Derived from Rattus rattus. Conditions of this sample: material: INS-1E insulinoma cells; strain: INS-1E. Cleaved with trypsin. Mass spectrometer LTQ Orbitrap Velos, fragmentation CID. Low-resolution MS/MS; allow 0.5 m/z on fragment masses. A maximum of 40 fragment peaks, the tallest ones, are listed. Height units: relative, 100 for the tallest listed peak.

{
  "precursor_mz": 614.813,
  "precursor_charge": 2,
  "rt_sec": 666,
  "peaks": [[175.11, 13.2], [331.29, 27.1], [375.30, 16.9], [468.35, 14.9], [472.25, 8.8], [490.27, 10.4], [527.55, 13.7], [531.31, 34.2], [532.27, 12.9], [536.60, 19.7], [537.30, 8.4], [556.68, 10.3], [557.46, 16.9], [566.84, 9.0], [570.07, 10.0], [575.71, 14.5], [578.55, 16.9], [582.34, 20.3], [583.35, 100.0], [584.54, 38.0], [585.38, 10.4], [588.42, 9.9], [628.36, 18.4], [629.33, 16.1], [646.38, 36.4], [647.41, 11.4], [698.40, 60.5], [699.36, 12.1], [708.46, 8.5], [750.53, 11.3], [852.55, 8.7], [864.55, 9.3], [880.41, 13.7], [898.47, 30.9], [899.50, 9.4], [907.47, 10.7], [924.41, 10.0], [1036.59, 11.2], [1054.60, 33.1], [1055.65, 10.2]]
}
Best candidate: [iTRAQ8plex]-YDDAERR
Estimated probability: 95%
Next best: nothing close
PTMs: an iTRAQ 8-plex tag on the N-terminus | Observed mass: 1227.611 Da | Order taken from the database: A4-E5
Peaks accounted for:
583.35: b2+
698.40: b3+
584.54: b2+ iso1
646.38: y5+
531.31: y4+
1054.60: b6+
898.47: b5+
331.29: y2+
628.36: y5-H2O+
468.35: b1+
880.41: b5-H2O+
175.11: y1+
532.27: y4+ iso1
699.36: b3+ iso1
647.41: y5+ iso1
1036.59: b6-H2O+
1055.65: b6+ iso1
899.50: b5+ iso1